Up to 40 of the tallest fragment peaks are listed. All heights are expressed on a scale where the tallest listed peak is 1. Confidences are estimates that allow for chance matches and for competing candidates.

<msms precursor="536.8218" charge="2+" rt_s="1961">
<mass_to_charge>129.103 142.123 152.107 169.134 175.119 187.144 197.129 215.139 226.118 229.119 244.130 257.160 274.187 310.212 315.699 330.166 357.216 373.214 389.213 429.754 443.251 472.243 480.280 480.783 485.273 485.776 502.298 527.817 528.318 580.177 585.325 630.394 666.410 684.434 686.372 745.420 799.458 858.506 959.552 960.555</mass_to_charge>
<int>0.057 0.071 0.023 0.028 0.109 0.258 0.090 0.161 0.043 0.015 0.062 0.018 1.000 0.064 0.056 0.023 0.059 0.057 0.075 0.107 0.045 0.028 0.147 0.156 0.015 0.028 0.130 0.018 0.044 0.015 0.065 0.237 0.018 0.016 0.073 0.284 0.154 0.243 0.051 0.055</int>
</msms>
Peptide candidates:
  LTLDKLDVR [99%]
PTMs: none | Share of listed intensity explained: 89% | Bond coverage: 8 of 8 | Source protein: Phosphoglycerate kinase 2 (PGK2, P07205) | Protein's organism: Homo sapiens | Observed mass: 1071.629 Da
Annotation:
175.119,y1 +R
274.187,y2 +V
389.213,y3 +D
502.298,y4 +L
630.394,y5 +K
315.699,y5²⁺
745.420,y6 +D
373.214,y6²⁺
858.506,y7 +L
429.754,y7²⁺
959.552,y8 +T
480.280,y8²⁺
215.139,b2 +LT
443.251,b4 +LD
684.434,b6 +KL
799.458,b7 +D
257.160,y2-NH3
485.273,y4-NH3
197.129,b2-H2O
310.212,b3-H2O
187.144,a2
527.817,precursor-H2O²⁺
229.119,int(LD)
244.130,int(DK)
330.166,int(TLD)
357.216,int(LDK)
472.243,int(DKLD)
480.783,y8²⁺ 13C
960.555,y8 13C

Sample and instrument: The sample originates from Homo sapiens. Protein digestion was performed with trypsin. Fragmented using HCD.